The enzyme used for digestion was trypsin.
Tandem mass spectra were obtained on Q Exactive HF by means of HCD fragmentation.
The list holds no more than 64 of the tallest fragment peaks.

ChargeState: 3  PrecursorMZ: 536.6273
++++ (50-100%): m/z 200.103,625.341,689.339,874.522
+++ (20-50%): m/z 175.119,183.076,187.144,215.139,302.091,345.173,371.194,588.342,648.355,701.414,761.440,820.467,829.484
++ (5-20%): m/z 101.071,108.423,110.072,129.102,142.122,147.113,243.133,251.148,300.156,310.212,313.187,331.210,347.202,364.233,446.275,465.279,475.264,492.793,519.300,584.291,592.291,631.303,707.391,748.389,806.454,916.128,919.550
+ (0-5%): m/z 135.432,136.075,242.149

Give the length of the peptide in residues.
It contains 14 residues.

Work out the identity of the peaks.
- y1, 175.119
- y3, 331.210
- y5, 592.291
- y6, 689.339
- y6^2, 345.173
- y10^2, 584.291
- b2, 215.139
- b7, 820.467
- b8, 919.550
- y6-CH4SO, 625.341
- b3-H2O, 310.212
- a2, 187.144
- internal LIH, 364.233
- internal TLIH, 465.279
- immonium Q, 101.071
- immonium H, 110.072

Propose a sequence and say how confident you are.
ITLIHQNVPNM[Oxidation]VGR
Chance of being right: 0.99
Probable second peptide in the scan: AQLIETVATK (2+), giving y1 147.113, b2 200.103, b3 313.187, y6 648.355, y7 761.440, y8 874.522